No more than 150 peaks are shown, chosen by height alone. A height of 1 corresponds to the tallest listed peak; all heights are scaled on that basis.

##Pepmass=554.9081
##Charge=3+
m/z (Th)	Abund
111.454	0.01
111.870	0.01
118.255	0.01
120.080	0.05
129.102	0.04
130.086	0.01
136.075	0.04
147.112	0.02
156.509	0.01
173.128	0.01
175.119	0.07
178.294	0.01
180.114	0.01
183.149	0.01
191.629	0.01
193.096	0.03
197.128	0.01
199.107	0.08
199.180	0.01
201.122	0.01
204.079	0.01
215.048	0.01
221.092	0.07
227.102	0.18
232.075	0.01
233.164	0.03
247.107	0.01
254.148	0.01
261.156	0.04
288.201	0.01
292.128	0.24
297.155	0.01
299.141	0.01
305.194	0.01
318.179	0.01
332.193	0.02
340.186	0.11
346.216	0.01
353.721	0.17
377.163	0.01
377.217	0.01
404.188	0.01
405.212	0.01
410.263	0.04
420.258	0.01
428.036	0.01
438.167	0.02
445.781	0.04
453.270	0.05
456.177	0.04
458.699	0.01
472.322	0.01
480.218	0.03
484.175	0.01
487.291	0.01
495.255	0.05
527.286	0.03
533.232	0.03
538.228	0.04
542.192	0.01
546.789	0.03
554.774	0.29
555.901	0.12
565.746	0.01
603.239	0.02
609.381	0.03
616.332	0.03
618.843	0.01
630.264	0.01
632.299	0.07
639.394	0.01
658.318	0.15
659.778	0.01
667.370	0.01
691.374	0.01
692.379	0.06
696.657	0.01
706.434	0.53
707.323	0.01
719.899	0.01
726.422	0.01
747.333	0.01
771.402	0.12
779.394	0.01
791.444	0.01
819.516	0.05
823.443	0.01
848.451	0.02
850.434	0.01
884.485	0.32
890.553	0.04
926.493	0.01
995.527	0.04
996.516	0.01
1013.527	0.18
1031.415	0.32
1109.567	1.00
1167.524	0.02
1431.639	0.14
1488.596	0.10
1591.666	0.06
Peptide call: AC[+57.0215]LISLGYDVENDR and a calcium ion in place of two protons (+37.947 Da), position not fixed by the fragments 0.90
Protein's organism: Mus musculus | Observed mass: 1661.702 Da
Annotated peaks: imm(Y) = 136.075 | y1 = 175.119 | a2 = 204.079 | b2 = 232.075 | y3 = 404.188 | y4 = 533.232 | y10^2 = 603.239 | y5 = 632.299 | y11^2 = 659.778 | y12-H2O^2 = 707.323 | b9 = 1031.415 | y12 = 1431.639 | b13 = 1488.596 | y13 = 1591.666

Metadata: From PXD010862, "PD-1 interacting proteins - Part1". Biological source: Mus musculus. Recorded for this sample: material: CD4+ effector T cells; extract: Strep-Tactin affinity purification of PD-1 complexes. Proteolysis was carried out with trypsin. The peptides were measured on Orbitrap Fusion Lumos. Fragments with a clear isotope pattern were recalculated as singly charged ions.